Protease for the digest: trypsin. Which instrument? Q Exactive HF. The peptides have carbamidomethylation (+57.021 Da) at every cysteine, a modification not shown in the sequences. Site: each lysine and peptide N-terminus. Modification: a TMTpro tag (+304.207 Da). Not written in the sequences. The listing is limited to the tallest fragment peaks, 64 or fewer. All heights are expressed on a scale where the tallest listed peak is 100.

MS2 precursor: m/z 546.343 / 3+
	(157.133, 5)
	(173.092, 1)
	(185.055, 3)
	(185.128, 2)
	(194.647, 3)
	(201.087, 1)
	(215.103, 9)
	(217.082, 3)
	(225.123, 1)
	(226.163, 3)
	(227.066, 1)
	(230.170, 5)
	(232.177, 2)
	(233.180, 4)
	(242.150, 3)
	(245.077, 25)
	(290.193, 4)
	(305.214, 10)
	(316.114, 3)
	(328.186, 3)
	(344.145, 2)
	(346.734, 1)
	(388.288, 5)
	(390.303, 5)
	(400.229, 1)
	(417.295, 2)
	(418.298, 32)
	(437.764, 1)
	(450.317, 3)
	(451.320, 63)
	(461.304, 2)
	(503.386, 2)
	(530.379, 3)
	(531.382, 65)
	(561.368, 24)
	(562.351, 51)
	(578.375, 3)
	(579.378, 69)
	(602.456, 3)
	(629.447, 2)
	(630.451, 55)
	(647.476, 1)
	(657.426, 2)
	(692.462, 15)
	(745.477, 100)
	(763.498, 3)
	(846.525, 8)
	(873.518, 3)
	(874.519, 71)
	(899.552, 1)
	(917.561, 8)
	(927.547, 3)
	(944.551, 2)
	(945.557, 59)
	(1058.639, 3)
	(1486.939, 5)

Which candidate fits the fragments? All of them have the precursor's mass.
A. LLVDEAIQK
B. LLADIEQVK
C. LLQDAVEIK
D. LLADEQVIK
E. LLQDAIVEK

A
Totals of matched b and y ions: 14 for A, 4 for B, 4 for C, 4 for D and 4 for E.

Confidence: 0.99
Marked peaks: 157.133 = internal AI-CO; 173.092 = internal EA-CO; 185.128 = internal AI; 201.087 = internal EA; 215.103 = internal VD; 217.082 = internal DE-CO; 226.163 = y1^2; 227.066 = internal DE-H2O; 242.150 = internal IQ; 245.077 = internal DE; 290.193 = y2^2; 305.214 = tag ion; 316.114 = internal DEA; 328.186 = internal LVD; 344.145 = internal VDE; 346.734 = y3^2; 390.303 = a1; 418.298 = b1; 437.764 = y5-H2O^2; 451.320 = y1; 503.386 = a2; 531.382 = b2; 561.368 = y2-H2O; 562.351 = y2-NH3; 579.378 = y2; 602.456 = a3; 630.451 = b3; 692.462 = y3; 745.477 = b4; 763.498 = y4; 846.525 = a5; 874.519 = b5; 917.561 = a6; 927.547 = b6-H2O; 945.557 = b6; 1058.639 = b7